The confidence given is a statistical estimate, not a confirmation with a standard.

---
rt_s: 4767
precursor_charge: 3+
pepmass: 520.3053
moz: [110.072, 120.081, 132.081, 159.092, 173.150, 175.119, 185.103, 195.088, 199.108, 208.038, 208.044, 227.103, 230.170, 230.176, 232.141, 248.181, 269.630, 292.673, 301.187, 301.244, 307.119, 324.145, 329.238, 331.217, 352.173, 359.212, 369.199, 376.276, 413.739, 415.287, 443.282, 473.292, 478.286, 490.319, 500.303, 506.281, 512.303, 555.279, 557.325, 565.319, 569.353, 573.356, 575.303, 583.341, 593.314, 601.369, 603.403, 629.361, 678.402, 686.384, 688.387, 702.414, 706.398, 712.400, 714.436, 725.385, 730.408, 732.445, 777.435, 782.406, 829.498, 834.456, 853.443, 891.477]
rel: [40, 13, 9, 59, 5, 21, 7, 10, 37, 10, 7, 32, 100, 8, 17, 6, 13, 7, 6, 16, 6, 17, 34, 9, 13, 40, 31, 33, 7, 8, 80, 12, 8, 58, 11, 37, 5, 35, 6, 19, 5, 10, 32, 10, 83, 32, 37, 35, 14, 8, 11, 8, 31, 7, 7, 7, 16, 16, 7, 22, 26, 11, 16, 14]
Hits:
1. [TMT6plex]-VNWTPEINK[TMT6plex] (99%)
Modified residues: a TMT 6/10/11-plex tag on the N-terminus and a TMT 6/10/11-plex tag on K9
Cleavages seen: 8 of 8
From protein: Structural maintenance of chromosomes flexible hinge domain-containing protein 1 (SMCHD1, A6NHR9)
Organism: Homo sapiens
Precursor neutral mass: 1557.894 Da
Interpreted peaks: 230.17: tag ion, 443.28: b2, 159.09: Imm-W, 490.32: y2, 603.40: y3, 629.36: b3, 329.24: b1, 376.28: y1, 601.37: a3, 829.50: y5, 732.45: y4, 730.41: b4, 301.24: a1, 473.29: y2-NH3, 415.29: a2, 702.41: a4, 714.44: y4-H2O, 712.40: b4-H2O
Likely interfering peptide: [TMT6plex]-EFSLAGGIWHGR (3+), giving 175.12: y1, 232.14: y2, 369.20: y3, 506.28: b2, 555.28: y4, 593.31: b3, 706.40: b4, 725.39: y6, 777.44: b5, 782.41: y7, 834.46: b6, 853.44: y8, 891.48: b7

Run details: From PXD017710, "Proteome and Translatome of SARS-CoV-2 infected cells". In terms of species, the sample is from Homo sapiens. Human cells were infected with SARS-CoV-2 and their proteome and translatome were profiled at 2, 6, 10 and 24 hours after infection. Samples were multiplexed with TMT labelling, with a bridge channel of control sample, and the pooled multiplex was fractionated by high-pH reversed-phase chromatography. Experimental condition: run type: fraction series; material: cells; fraction: 6. The proteins underwent trypsin digestion. Run on Q Exactive HF, fragmented with HCD.